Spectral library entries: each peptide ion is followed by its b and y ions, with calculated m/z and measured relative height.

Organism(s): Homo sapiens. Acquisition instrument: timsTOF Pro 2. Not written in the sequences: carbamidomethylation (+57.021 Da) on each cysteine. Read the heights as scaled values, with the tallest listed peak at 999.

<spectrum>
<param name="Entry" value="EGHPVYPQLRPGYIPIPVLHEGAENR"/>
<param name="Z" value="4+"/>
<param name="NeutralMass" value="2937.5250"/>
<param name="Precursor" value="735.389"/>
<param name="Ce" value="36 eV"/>
<mz>324.130 406.686 463.228 489.242 511.259 520.251 546.263 561.289 589.309 666.346 666.357 675.306 683.315 747.878 804.420 804.431 812.365 852.946 909.489 925.449 1007.549 1024.517 1121.570 1210.148 1259.682</mz>
<RelativeIntensity>661 526 203 300 158 451 473 999 376 270 496 586 330 255 901 263 443 293 353 180 173 338 225 75 270</RelativeIntensity>
<ion>"b3+" "y7++" "y8++" "y4+" "b9++" "b5+" "y5+" "y10++" "b10++" "b12++" "y12++" "y6+" "b6+" "b13++" "b14++" "y14++" "y7+" "b15++" "b16++" "y8+" "b18++" "y9+" "y10+" "y21++" "y22++"</ion>
</spectrum>

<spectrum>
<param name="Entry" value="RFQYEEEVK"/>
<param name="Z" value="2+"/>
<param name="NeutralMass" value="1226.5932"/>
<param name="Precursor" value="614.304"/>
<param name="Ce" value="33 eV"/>
<mz>246.181 304.177 375.224 432.235 504.266 595.299 724.341 796.372 853.384 924.431 982.427 1081.495</mz>
<RelativeIntensity>345 518 545 200 281 554 427 409 490 91 999 218</RelativeIntensity>
<ion>"y2+" "b2+" "y3+" "b3+" "y4+" "b4+" "b5+" "y6+" "b6+" "y7+" "b7+" "b8+"</ion>
</spectrum>

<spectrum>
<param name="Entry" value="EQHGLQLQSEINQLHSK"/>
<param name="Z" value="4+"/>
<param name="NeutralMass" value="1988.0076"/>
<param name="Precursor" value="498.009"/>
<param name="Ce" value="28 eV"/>
<mz>234.145 371.204 395.167 452.189 484.288 484.762 528.278 565.273 612.346 632.320 693.331 726.389 806.416 839.473 934.474 1055.548</mz>
<RelativeIntensity>543 999 456 376 591 400 384 488 400 368 783 887 416 663 248 304</RelativeIntensity>
<ion>"y2+" "y3+" "b3+" "b4+" "y4+" "y8++" "y9++" "b5+" "y5+" "b11++" "b6+" "y6+" "b7+" "y7+" "b8+" "y9+"</ion>
</spectrum>

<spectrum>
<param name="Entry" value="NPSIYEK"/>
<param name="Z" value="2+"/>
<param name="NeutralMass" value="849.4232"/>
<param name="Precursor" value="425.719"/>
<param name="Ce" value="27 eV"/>
<mz>212.103 276.155 439.219 552.303 639.335 704.325 736.388</mz>
<RelativeIntensity>366 475 999 491 533 441 241</RelativeIntensity>
<ion>"b2+" "y2+" "y3+" "y4+" "y5+" "b6+" "y6+"</ion>
</spectrum>

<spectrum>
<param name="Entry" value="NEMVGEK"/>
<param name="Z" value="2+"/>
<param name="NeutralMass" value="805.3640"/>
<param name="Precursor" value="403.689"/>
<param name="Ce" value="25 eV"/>
<mz>244.093 276.155 333.177 375.133 432.245 531.223 563.286 692.328</mz>
<RelativeIntensity>250 195 999 120 559 180 844 280</RelativeIntensity>
<ion>"b2+" "y2+" "y3+" "b3+" "y4+" "b5+" "y5+" "y6+"</ion>
</spectrum>

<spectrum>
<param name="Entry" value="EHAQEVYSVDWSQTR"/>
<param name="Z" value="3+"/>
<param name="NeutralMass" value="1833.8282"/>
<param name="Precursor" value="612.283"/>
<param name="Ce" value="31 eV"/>
<mz>338.146 347.661 466.204 472.709 491.257 595.247 677.337 694.315 792.363 857.379</mz>
<RelativeIntensity>692 999 768 500 307 640 295 448 935 333</RelativeIntensity>
<ion>"b3+" "b6++" "b4+" "b8++" "y4+" "b5+" "y5+" "b6+" "y6+" "b7+"</ion>
</spectrum>

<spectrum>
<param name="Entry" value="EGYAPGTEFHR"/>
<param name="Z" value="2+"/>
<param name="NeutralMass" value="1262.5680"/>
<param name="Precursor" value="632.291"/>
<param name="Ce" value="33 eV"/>
<mz>312.178 350.135 421.172 459.246 518.225 588.289 689.337 746.358 843.411 914.448 1077.511</mz>
<RelativeIntensity>96 730 327 238 100 250 123 304 999 284 85</RelativeIntensity>
<ion>"y2+" "b3+" "b4+" "y3+" "b5+" "y4+" "y5+" "y6+" "y7+" "y8+" "y9+"</ion>
</spectrum>

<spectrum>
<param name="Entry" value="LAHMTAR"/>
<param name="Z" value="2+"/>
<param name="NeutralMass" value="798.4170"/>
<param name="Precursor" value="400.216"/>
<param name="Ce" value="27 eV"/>
<mz>246.156 322.187 347.204 478.244 615.303 625.313 686.340</mz>
<RelativeIntensity>68 281 755 999 515 198 354</RelativeIntensity>
<ion>"y2+" "b3+" "y3+" "y4+" "y5+" "b6+" "y6+"</ion>
</spectrum>

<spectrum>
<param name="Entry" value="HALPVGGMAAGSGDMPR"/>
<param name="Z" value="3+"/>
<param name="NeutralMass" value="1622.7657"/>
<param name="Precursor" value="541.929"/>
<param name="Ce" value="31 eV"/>
<mz>272.172 316.679 403.212 632.352 662.293 719.314 763.392 790.351 861.388 905.466</mz>
<RelativeIntensity>361 666 721 888 500 860 291 999 500 180</RelativeIntensity>
<ion>"y2+" "b7++" "y3+" "b7+" "y6+" "y7+" "b8+" "y8+" "y9+" "b10+"</ion>
</spectrum>

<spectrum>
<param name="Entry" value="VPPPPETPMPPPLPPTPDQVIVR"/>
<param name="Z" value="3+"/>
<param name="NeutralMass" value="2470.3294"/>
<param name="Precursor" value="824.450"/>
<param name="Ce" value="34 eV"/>
<mz>512.793 561.319 714.914 763.440 946.470 1024.579 1043.523</mz>
<RelativeIntensity>613 870 599 999 685 300 157</RelativeIntensity>
<ion>"y9++" "y10++" "y13++" "y14++" "b9+" "y9+" "b10+"</ion>
</spectrum>